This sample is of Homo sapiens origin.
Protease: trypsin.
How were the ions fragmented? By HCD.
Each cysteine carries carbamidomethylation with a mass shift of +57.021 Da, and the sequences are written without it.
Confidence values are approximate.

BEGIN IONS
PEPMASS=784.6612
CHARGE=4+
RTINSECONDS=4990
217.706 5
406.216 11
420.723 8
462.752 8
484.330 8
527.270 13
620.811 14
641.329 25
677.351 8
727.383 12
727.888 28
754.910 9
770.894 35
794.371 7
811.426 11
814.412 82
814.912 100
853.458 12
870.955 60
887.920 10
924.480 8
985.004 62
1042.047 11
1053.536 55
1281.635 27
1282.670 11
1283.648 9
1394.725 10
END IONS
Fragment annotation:
* 620.811 = y12++
* 677.351 = y13++ +L
* 727.888 = y14++ +T
* 814.912 = y16++ +SS
* 1042.047 = y20++
* 853.458 = b9+
* 924.480 = b10+ +A
* 462.752 = b10++
* 1053.536 = b11+ +E
* 527.270 = b11++
* 1281.635 = b13+ +ID
* 641.329 = b13++
* 1394.725 = b14+ +L
Putative IDs:
* GGLRPGSLDAEIDLLSSTLAELNGGRGH[Oxidation]ASR (unlikely, 35%)
Measured neutral mass: 3134.616 Da